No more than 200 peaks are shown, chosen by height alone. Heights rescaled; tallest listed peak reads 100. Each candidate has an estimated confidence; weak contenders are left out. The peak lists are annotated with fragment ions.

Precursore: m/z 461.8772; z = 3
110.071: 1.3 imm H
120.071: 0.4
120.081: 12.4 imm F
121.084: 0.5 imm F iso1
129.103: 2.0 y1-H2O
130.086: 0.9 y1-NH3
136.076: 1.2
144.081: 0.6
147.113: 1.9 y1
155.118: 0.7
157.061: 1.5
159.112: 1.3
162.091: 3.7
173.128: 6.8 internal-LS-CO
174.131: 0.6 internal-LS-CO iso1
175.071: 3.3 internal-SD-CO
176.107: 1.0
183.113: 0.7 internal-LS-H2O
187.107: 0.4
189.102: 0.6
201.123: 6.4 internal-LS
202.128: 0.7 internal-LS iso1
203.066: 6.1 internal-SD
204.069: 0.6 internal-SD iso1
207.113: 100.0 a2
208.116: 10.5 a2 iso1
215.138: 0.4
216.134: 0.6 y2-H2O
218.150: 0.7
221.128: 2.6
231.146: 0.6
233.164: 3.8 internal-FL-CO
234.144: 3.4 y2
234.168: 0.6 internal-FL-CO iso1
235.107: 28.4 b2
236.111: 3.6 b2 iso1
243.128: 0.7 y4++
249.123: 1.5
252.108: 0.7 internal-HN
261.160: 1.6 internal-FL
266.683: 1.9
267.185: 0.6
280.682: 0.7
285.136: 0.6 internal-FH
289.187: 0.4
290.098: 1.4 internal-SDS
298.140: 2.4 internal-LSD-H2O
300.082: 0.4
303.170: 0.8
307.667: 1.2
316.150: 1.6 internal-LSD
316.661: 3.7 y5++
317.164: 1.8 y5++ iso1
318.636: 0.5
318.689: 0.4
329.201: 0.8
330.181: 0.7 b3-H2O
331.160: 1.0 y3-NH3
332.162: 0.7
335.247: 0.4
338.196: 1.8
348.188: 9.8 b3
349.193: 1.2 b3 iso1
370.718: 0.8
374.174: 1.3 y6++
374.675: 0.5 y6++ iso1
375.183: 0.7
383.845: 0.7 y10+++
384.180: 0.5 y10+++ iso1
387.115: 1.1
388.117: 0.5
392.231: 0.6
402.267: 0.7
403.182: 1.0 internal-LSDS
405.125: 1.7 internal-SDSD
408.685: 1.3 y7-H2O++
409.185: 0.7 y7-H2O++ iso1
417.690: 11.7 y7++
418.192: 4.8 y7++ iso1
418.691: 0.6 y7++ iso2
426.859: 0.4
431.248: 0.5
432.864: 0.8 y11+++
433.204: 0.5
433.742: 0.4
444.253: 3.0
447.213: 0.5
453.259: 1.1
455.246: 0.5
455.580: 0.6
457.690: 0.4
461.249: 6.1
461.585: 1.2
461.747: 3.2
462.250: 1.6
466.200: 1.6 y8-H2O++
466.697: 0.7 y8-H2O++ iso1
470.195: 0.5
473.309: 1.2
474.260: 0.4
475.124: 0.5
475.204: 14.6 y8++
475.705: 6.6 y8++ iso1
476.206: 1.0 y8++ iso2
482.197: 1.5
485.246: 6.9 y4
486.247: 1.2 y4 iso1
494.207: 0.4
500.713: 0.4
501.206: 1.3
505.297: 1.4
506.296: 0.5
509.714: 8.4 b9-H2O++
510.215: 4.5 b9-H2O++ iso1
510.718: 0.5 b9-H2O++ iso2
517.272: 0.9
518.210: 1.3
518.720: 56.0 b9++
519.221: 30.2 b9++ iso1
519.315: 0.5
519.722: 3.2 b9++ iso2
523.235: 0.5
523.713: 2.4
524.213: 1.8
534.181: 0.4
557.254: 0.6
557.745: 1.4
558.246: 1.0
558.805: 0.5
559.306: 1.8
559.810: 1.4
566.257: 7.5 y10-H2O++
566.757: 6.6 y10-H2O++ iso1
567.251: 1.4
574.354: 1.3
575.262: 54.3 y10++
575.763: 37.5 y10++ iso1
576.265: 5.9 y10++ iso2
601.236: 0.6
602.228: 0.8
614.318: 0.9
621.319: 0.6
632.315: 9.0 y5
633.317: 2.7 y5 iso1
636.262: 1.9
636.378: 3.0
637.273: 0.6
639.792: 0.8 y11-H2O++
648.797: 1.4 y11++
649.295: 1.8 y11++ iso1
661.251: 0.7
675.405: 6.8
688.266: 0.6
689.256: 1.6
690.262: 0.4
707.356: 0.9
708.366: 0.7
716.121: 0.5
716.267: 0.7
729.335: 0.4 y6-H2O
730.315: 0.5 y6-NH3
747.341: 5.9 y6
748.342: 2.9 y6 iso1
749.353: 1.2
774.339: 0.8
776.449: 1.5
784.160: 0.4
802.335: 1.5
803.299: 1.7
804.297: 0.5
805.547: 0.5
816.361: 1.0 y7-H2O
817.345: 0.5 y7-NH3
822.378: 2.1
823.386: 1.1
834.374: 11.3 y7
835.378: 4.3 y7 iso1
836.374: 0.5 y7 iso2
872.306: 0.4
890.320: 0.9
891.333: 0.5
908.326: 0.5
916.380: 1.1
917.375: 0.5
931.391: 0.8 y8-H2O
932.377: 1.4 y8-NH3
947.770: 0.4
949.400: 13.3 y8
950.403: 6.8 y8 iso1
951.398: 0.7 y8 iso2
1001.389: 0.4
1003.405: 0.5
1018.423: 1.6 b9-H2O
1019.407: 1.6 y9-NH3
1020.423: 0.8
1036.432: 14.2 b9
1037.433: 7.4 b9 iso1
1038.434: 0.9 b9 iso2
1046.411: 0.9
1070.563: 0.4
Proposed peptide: SFLSDSDFHNSK
How sure: 99%
Elemental formula: C60H86N16O22; Monoisotopic mass: 1382.6103 Da; Mass error: -0.4 ppm; Explained intensity: 83%; Neutral mass: 1382.610 Da

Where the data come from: Conditions of this sample: run type: standard. Fragmentation by HCD. Source: synthetic peptides.